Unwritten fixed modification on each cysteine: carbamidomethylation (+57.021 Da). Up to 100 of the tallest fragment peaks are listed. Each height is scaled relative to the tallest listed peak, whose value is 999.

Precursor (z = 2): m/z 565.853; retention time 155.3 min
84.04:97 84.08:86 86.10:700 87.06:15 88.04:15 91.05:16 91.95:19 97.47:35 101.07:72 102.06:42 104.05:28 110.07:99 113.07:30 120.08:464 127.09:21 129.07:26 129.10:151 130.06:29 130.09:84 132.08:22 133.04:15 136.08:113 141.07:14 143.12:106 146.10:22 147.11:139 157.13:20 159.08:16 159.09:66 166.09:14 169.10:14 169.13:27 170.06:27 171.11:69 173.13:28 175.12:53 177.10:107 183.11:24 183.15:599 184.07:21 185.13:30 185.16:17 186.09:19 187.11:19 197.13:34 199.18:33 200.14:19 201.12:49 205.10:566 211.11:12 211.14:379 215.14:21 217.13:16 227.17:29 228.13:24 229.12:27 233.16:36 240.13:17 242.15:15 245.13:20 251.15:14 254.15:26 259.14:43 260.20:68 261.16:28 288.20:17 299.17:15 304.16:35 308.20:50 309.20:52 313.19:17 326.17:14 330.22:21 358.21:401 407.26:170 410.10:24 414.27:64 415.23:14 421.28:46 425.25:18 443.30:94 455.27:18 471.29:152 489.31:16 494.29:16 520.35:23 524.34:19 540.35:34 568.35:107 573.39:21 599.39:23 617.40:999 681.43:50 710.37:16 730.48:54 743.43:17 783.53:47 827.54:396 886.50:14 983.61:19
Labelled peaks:
mz,ion
84.08,K-NH3 immonium
86.10,L/I immonium
120.08,F immonium
129.10,y1-H2O
130.09,y1-NH3
147.11,y1
169.13,VP-CO internal
177.10,a2
183.15,PI-CO internal
197.13,VP internal
205.10,b2
211.14,PI internal
233.16,IF-CO internal
254.15,GVP internal
260.20,y2
261.16,IF internal
304.16,b3
308.20,PIP internal
309.20,y5++
358.21,PIF internal
407.26,y3
414.27,y7++
421.28,PIPI internal
471.29,IPIF internal
520.35,y4
568.35,PIPIF internal
617.40,y5
681.43,PIPIFI internal
730.48,y6
827.54,y7
Candidate sequences:
* FGVPIPIFIK: 99%
Modifications: none | Formula: C59H91N11O11 | Calculated mass: 1129.6900 Da | Explained intensity: 74% | Bond coverage: 8 of 9 | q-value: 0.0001

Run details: This one is from Mus musculus. Enzyme: trypsin. The instrument was Q Exactive Plus, and the fragmentation method was HCD.